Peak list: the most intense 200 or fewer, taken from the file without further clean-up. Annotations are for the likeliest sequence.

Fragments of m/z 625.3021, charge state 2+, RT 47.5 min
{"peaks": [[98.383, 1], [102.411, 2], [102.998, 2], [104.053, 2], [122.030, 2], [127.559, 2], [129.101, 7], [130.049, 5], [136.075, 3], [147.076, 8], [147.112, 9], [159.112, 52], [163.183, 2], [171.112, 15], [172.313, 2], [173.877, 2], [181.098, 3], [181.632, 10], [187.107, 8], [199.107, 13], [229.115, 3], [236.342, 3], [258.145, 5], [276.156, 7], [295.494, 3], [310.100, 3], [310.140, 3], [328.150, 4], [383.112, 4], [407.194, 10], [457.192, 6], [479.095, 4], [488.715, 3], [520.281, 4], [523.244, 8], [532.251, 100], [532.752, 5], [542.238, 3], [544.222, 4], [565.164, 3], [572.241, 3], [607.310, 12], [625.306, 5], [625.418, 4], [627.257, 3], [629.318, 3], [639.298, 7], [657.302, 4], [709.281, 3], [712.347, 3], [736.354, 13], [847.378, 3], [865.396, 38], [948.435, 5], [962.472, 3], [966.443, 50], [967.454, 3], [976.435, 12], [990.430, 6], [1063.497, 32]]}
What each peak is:
104.053	imm M
129.101	y1-18
147.112	y1
159.112	a2
171.112	internal PT-28
181.098	internal PT-18
187.107	b2
199.107	internal PT
258.145	y2-18
276.156	y2
310.140	internal PTE-18
328.150	internal PTE
407.194	y3
457.192	internal PTEE
520.281	y4
523.244	y9-18^2
532.251	y9^2
532.752	y9^2 13C
544.222	internal PTEES
607.310	y5
625.306	precursor^2
736.354	y6
847.378	y7-18
865.396	y7
948.435	y8-18
966.443	y8
967.454	y8 13C
1063.497	y9
Interpretation: SVPTEESLMEK, probability 99%
Modifications: none
Monoisotopic mass: 1248.5908 Da
Error: -0.9 ppm
Backbone bonds with an ion: 9 of 10
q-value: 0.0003
Neutral mass: 1248.590 Da
Residues whose order the peaks leave open: S1-V2

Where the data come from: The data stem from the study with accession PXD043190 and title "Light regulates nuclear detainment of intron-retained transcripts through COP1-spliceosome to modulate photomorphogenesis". In terms of species, the sample is from Arabidopsis thaliana. Sample details: genotype: DCS2 overexpression (YFP tag); treatment: immunoprecipitation bait DCS2 (YFP tag). Protein digestion was performed with trypsin. Setup: Orbitrap Fusion, HCD.